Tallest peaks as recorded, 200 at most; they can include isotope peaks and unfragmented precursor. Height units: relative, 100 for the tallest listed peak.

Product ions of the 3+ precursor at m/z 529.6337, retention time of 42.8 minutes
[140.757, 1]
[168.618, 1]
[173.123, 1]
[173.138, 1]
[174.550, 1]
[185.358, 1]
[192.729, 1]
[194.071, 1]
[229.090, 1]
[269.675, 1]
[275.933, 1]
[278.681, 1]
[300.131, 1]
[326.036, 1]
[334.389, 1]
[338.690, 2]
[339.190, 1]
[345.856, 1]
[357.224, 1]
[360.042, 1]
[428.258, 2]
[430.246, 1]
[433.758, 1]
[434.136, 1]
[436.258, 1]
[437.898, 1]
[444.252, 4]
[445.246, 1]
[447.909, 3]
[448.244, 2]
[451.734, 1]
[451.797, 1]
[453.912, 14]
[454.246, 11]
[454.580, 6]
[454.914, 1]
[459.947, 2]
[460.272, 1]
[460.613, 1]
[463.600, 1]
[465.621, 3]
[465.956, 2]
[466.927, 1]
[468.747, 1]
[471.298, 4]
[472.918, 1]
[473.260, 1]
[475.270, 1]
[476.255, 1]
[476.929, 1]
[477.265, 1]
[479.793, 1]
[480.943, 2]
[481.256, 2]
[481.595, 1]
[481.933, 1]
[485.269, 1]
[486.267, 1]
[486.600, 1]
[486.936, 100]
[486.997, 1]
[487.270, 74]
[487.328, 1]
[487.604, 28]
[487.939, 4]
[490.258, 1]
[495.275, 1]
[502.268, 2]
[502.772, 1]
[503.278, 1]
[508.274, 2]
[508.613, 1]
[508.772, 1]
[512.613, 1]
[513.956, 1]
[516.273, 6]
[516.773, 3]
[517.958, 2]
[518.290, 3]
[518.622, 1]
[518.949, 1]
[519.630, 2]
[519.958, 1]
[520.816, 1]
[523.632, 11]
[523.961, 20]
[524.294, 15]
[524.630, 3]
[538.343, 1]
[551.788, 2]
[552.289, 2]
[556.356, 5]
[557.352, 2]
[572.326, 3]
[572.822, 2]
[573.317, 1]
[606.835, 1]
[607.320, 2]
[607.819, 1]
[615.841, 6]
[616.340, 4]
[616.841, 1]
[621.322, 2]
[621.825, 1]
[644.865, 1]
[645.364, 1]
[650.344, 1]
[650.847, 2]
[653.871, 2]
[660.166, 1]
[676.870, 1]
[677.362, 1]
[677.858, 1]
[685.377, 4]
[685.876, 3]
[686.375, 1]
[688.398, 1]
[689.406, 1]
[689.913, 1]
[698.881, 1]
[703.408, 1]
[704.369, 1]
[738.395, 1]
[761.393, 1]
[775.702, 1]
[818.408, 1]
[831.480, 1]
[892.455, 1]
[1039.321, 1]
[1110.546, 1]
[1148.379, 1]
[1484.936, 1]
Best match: SLRSPYGGGRPGRVK (good, 90%)
Modified residues: none; Chemical formula: C68H115N25O19; Monoisotopic mass: 1585.8801 Da; Precursor mass error: -0.5 ppm; Explained intensity: 22%; Bond coverage: 6 of 14; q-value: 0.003; Protein's organism: Homo sapiens; Observed mass: 1585.879 Da
Identified fragments: 278.68 [y5 2+], 357.22 [b3], 433.76 [y9-NH3 2+], 444.25 [b4], 516.27 [b10 2+], 516.77 [b10 2+ iso1], 523.63 [p-H2O 3+], 523.96 [p-NH3 3+], 524.29 [p-NH3 3+ iso1], 524.63 [p-NH3 3+ iso2], 556.36 [y5], 572.33 [y11 2+], 606.84 [y12-H2O 2+], 607.32 [y12-NH3 2+], 607.82 [y12-NH3 2+ iso1], 615.84 [y12 2+], 616.34 [y12 2+ iso1], 616.84 [y12 2+ iso2], 685.38 [y13-NH3 2+], 685.88 [y13-NH3 2+ iso1], 686.38 [y13-NH3 2+ iso2], 704.37 [b6], 761.39 [b7], 818.41 [b8]

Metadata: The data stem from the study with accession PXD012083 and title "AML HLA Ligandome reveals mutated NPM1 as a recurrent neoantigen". Origin (species): Homo sapiens. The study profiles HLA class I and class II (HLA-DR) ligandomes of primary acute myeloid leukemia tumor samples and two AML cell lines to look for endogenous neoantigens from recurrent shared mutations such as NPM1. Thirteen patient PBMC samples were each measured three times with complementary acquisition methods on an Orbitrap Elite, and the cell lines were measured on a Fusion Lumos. Recorded for this sample: material: peripheral blood mononuclear cells; clinical group: acute myeloid leukemia; extract: HLA-bound peptides (immunoprecipitation). There was no protease digestion in this experiment. Fragmentation by CID.